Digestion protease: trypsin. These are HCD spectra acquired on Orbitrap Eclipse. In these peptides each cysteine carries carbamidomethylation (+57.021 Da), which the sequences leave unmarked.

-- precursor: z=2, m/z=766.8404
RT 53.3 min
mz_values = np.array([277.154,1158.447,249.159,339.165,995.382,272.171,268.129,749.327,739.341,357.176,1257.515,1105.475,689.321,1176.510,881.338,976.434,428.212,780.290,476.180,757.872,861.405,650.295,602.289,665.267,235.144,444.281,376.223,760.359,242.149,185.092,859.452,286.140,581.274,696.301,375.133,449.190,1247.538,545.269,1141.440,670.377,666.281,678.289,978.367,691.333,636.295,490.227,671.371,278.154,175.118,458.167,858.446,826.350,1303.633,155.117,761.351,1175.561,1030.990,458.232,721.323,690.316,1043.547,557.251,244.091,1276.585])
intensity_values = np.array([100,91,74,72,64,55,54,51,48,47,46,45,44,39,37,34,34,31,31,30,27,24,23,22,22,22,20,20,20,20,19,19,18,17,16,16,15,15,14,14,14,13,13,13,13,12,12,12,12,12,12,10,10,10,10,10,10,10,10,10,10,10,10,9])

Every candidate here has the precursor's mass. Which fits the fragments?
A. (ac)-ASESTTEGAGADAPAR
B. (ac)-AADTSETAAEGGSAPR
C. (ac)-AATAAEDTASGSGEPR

Option C: (ac)-AATAAEDTASGSGEPR.

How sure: very high, 99%
Fragment matches: 175.12 [y1]; 272.17 [y2]; 458.23 [y4]; 545.27 [y5]; 602.29 [y6]; 689.32 [y7]; 760.36 [y8]; 861.41 [y9]; 976.43 [y10]; 1105.48 [y11]; 1176.51 [y12]; 1247.54 [y13]; 185.09 [b2]; 286.14 [b3]; 357.18 [b4]; 428.21 [b5]; 557.25 [b6]; 666.28 [y14-NH3++]; 268.13 [b3-H2O]; 339.17 [b4-H2O]; 826.35 [b9-H2O]